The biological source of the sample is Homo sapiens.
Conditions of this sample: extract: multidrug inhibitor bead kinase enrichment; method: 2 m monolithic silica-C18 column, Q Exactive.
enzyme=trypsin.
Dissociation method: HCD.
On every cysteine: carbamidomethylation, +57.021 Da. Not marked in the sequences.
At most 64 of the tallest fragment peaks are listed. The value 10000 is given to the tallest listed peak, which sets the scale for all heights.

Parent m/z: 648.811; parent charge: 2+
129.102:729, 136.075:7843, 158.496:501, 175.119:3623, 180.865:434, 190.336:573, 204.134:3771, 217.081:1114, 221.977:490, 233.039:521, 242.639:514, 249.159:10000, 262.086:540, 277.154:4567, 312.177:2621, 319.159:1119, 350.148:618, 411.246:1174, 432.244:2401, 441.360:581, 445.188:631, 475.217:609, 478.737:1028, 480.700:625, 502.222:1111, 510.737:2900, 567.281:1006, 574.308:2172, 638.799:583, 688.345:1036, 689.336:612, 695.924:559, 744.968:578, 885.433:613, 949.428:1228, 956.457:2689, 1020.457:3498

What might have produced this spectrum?
YLANM[Oxidation]NYVHR
Match probability: 99%
Alternatives: n/a

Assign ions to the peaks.
136.08 imm Y, 175.12 y1, 249.16 a2, 262.09 internal NM[Oxidation], 277.15 b2, 312.18 y2, 411.25 y3, 475.22 y7²⁺, 478.74 y8-CH4SO²⁺, 502.22 y8-NH3²⁺, 510.74 y8²⁺, 567.28 y9²⁺, 574.31 y4, 688.35 y5, 885.43 y7-CH4SO, 949.43 y7, 1020.46 y8

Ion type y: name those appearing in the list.
y1, y2, y3, y4, y5, y7, y8 and y9.

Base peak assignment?
At m/z 249.159 the ion is a2, which denotes the first 2 residues (YL), charge 1+, minus CO.

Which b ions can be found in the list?
b2.

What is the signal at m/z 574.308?
That's y4 at m/z 574.308, in other words the last 4 residues (YVHR), charge 1+.